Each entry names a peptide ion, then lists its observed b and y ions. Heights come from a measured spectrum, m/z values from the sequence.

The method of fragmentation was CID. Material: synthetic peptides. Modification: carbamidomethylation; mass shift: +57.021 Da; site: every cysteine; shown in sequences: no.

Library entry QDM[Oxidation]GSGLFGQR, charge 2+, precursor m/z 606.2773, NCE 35
303.178 5 y2
360.199 95 y3
484.735 11 y9^2
507.267 100 y4
542.248 11 y10^2
620.352 16 y5
677.373 58 y6
764.405 16 y7
821.426 32 y8
852.356 11 b8
968.462 16 y9

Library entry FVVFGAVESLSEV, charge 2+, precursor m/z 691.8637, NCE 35
247.144 16 b2
334.161 17 y3
346.213 21 b3
447.245 11 y4
493.281 12 b4
534.277 26 y5
550.302 5 b5
621.340 70 b6
663.320 100 y6
720.408 69 b7
762.388 52 y7
833.425 4 y8
849.451 38 b8
890.447 16 y9
936.483 9 b9
1037.515 56 y10
1049.567 31 b10
1136.583 19 y11
1265.641 19 b12

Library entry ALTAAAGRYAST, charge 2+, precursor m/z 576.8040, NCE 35
185.128 1 b2
207.098 15 y2
278.135 2 y3
286.176 3 b3
357.213 4 b4
428.250 11 b5
438.240 8 b9^2
441.198 9 y4
473.759 25 b10^2
484.743 12 y10^2
499.287 28 b6
517.275 100 b11^2
541.285 2 y11^2
556.309 2 b7
597.299 4 y5
654.321 41 y6
712.410 21 b8
725.358 26 y7
796.395 15 y8
867.432 5 y9
875.473 16 b9
946.510 90 b10
968.480 5 y10
1033.542 10 b11

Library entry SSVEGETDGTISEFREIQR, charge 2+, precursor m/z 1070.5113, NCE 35
416.262 4 y3
545.304 4 y4
668.354 100 y11^2
725.868 1 y12^2
776.392 10 y13^2
805.321 1 b8
848.474 7 y6
869.424 27 y15^2
977.516 2 y7
983.455 2 b18^2
1026.995 3 y18^2
1163.506 1 b12
1335.702 7 y11
1965.904 2 b18